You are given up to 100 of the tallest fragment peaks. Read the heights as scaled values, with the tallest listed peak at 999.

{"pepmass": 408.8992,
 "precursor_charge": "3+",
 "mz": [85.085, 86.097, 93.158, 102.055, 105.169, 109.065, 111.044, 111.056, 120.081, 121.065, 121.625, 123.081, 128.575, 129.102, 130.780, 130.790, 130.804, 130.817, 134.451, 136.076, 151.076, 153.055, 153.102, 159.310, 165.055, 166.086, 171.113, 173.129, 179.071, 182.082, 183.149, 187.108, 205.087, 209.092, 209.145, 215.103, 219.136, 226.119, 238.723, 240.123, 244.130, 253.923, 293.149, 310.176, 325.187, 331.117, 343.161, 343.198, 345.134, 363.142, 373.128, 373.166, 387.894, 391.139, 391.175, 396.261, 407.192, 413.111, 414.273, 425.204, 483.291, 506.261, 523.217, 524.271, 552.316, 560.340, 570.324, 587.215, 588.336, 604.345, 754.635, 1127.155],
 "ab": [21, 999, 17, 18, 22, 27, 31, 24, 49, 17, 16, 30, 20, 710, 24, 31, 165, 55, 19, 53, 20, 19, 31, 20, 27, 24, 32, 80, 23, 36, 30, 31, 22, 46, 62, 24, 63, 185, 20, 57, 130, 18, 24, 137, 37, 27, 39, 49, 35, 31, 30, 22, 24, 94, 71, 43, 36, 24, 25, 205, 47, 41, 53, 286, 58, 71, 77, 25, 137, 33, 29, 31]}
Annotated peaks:
* 182.08 = y1
* 310.18 = y2
* 425.20 = y3
* 524.27 = y4
* 414.27 = b4
* 588.34 = b6
* 293.15 = y2-NH3
* 407.19 = y3-H2O
* 506.26 = y4-H2O
* 396.26 = b4-H2O
* 483.29 = b5-H2O
* 570.32 = b6-H2O
* 560.34 = a6
* 187.11 = internal VS
* 215.10 = internal VD
* 244.13 = internal DK
* 343.20 = internal VDK
* 86.10 = imm L/I
* 136.08 = imm Y
Plausible peptides:
- KVVSSSIVDKY: firm
Molecular formula: C55H93N13O18; Monoisotopic mass: 1223.6762 Da; Bond coverage: 6 of 10; From protein: 26S proteasome regulatory subunit 10B (PSMC6, P62333); Protein positions: 197-207; Residues whose order the peaks leave open: K1-S4

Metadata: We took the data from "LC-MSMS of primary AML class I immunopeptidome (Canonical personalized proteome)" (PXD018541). Sample: Homo sapiens. Conditions of this sample: material: leukemic blasts; clinical group: acute myeloid leukemia; extract: MHC class I peptides. Peptides analyzed as is, no protease digest. What were the spectra measured on? Q Exactive HF.